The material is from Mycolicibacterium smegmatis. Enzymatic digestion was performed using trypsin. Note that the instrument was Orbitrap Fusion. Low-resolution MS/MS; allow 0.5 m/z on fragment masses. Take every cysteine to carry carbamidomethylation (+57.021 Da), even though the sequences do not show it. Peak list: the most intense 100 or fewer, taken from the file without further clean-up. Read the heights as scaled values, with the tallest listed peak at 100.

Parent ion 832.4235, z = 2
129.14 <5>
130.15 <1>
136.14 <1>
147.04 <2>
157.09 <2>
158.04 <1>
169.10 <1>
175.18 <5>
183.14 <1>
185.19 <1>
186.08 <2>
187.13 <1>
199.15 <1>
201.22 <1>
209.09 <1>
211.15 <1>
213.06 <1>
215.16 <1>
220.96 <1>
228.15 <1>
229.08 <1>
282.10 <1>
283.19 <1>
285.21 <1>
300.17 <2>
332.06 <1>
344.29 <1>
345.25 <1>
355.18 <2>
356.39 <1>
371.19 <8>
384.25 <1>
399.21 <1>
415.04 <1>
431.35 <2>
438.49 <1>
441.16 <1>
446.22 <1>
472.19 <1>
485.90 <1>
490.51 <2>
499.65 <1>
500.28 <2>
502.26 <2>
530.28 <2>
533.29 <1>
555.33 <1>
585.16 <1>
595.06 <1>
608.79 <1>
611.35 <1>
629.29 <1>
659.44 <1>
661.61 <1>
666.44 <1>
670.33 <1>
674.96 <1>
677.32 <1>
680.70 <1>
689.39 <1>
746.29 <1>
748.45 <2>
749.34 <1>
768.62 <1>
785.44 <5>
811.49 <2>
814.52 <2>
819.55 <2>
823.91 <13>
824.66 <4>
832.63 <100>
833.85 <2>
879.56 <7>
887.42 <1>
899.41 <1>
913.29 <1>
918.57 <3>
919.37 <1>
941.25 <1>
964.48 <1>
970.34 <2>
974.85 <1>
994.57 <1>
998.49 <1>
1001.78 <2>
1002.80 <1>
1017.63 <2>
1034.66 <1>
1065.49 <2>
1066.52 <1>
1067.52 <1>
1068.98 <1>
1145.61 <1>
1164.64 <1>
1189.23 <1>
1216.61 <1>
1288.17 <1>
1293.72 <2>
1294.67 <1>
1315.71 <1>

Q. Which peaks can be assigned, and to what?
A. y1 +R at 175.18; y6 at 666.44; y8 +NV at 879.56; y9 +D at 994.57; y10 +A at 1065.49; y10^2 at 533.29; y11 +V at 1164.64; y12 +E at 1293.72; b3 +RVD at 371.19; b4 +E at 500.28; b6 +VA at 670.33; b7 +D at 785.44; b8 +N at 899.41; b9 +V at 998.49; b10 +F at 1145.61; b11 +A at 1216.61; b12 +V at 1315.71; y1-18 at 157.09; y7-17 at 748.45; a1 at 129.14; a2 at 228.15; y10 isotope at 1066.52; y12 isotope at 1294.67

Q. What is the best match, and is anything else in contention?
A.
1. RVDEVADNVFAVSSR: confident, 99%

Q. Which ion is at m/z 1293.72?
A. m/z 1293.72 is assigned as y12, that is, the last 12 residues (EVADNVFAVSSR), charge 1+.